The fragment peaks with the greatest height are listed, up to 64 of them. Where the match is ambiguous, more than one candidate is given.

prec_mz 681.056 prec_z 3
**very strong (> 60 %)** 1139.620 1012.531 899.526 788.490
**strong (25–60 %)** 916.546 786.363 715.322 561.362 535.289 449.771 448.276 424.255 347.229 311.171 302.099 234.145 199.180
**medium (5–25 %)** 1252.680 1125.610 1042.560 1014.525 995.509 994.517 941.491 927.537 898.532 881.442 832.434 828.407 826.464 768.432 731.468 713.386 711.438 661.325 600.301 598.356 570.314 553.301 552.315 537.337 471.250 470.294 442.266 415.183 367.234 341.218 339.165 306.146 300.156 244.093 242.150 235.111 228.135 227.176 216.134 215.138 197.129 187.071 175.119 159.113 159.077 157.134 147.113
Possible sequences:
* ILKDQLDDAIQGGLLTISK (99%)
Modified residues: none
From protein: C1q domain-containing protein (DPMN_190379, A0A9D4IAC0)
Ion assignments: y8+ = 788.49, b9+ = 1012.53, y9-NH3+ = 899.53, y4+ = 448.28, y2+ = 234.15, y9+ = 916.55, a2+ = 199.18, y9-H2O++ = 449.77, y5+ = 561.36, y3+ = 347.23, int(DDA) = 302.10, y7+ = 731.47, y1+ = 147.11, int(LDDA) = 415.18, int(DA) = 187.07, b2+ = 227.18, y9-H2O+ = 898.53, b8+ = 941.49, int(GGL) = 228.14, b9-H2O+ = 994.52, int(LT) = 215.14, int(DA-CO) = 159.08, int(LT-H2O) = 197.13, b7+ = 826.46, b5+ = 598.36, int(QL) = 242.15, b9-NH3+ = 995.51, int(DQ) = 244.09, int(DAI) = 300.16, y2-H2O+ = 216.13, b8++ = 471.25, int(GGLL) = 341.22, b4+ = 470.29, b10+ = 1125.61, b6+ = 711.44

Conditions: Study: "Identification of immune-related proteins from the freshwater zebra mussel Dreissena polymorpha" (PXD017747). organism=Dreissena polymorpha. The sample was digested using trypsin. The mass spectrometer was Q Exactive HF.